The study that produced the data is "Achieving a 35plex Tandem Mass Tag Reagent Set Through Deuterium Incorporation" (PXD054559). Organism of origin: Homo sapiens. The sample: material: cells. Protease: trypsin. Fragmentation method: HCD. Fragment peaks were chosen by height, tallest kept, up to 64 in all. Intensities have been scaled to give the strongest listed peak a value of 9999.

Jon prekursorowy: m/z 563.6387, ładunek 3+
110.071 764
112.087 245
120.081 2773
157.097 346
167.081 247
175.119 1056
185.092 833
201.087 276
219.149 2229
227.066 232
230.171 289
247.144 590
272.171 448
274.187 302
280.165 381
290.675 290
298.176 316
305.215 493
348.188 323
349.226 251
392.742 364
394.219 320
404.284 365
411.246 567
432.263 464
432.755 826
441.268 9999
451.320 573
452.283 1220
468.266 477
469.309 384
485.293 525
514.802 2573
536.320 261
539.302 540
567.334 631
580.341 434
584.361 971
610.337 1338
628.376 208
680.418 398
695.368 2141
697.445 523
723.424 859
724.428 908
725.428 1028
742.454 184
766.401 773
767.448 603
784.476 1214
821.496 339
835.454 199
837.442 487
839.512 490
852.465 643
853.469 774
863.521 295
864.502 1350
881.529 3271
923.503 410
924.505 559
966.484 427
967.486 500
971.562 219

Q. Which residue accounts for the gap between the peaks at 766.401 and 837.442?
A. They sit 71.041 apart, and that matches alanine (A) (residue mass 71.037).

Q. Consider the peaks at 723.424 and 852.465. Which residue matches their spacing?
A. They sit 129.041 apart, and that matches glutamate (E) (residue mass 129.043).

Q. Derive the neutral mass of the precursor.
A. 1687.894 Da, which is the difference m/z − 1.00728 multiplied by 3.

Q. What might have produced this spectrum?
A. (tmtpro)-FQDAAELAQHVR
Reliability: very strong

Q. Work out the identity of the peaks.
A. y_1 175.12, y_2 274.19, y_3 411.25, y_4 539.30, y_5 610.34, y_6 723.42, y_7 852.47, y_8 923.50, b_1 452.28, b_2 580.34, b_3 695.37, b_4 766.40, b_5 837.44, b_6 966.48, y_3-17 394.22, immonium H 110.07, immonium R-17 112.09, immonium F 120.08, tag ion 305.22, b_6 isotope 967.49

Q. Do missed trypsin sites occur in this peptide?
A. Zero.